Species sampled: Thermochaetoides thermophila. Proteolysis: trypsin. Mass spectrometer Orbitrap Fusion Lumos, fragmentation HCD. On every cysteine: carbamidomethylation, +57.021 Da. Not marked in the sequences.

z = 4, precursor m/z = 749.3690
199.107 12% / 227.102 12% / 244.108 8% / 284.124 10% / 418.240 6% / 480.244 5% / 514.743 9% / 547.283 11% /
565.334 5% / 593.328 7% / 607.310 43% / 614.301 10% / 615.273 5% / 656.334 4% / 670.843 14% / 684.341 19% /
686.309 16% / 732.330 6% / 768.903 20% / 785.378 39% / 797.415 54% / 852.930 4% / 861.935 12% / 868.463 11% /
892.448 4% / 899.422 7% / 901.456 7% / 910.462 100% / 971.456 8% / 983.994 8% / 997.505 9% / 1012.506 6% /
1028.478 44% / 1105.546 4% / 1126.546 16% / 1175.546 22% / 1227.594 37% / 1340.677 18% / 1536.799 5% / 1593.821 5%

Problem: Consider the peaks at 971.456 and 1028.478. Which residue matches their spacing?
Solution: The match is glycine (G): gap 57.022, residue mass 57.021.

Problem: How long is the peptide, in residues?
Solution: A total of 28 residues.

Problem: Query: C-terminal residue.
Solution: R (arginine).

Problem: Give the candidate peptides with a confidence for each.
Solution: KGEGENAVWGFPEGPVLTEEALHETAAR (high)

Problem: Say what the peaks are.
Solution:
- internal PE-CO, 199.107
- internal PE, 227.102
- internal WG, 244.108
- internal PEG, 284.124
- y4+, 418.240
- internal PEGPV, 480.244
- b10++, 514.743
- y5+, 547.283
- internal PEGPVL, 593.328
- y17+++, 607.310
- y11++, 614.301
- b6+, 615.273
- y18+++, 656.334
- y12++, 670.843
- y6+, 684.341
- b7+, 686.309
- y14++, 768.903
- b8+, 785.378
- y16-H2O++, 852.930
- y16++, 861.935
- y8+, 868.463
- y17-H2O++, 901.456
- y17++, 910.462
- b9+, 971.456
- y18++, 983.994
- y9+, 997.505
- y19++, 1012.506
- b10+, 1028.478
- y20++, 1105.546
- y10+, 1126.546
- b11+, 1175.546
- y11+, 1227.594
- y12+, 1340.677
- y14+, 1536.799
- y15+, 1593.821

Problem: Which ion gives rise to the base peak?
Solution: The m/z 910.462 peak is y17++, meaning the last 17 residues (PEGPVLTEEALHETAAR), charge 2+.

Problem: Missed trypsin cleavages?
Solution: 1, namely after K1.